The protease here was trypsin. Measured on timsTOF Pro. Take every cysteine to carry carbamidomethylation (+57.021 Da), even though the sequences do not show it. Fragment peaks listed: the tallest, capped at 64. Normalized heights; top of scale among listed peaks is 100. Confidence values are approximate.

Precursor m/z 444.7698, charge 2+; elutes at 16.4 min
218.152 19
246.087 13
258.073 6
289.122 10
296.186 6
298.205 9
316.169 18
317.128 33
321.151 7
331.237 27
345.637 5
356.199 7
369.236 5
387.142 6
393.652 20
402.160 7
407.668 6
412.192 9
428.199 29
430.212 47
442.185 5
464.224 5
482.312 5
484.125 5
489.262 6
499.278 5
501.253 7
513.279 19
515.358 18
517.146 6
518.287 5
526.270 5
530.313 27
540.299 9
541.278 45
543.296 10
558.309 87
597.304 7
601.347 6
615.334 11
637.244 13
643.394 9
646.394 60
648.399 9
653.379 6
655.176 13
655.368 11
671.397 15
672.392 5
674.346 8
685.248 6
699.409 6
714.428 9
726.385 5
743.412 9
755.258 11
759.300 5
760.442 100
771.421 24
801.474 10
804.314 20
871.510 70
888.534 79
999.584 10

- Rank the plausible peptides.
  {"KNMALIAK": 0.95}

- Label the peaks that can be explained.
  218.152,y(2) +AK
331.237,y(3) +I
515.358,y(5) +AL
646.394,y(6) +M
760.442,y(7) +N
558.309,b(5)
671.397,b(6) +I
743.412,y(7)-NH3
428.199,b(4)-NH3
540.299,b(5)-H2O
541.278,b(5)-NH3
653.379,b(6)-H2O
530.313,a(5)
888.534,precursor
316.169,internal-MAL
317.128,internal-NMA
430.212,internal-NMAL

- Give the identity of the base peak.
  m/z 760.442 is due to y(7), that is, the last 7 residues (NMALIAK), charge 1+.

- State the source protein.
  DNA-binding response regulator (BKM63_09940, A0A1J7CK67), residues 131 to 138 (shared; other genes: 1).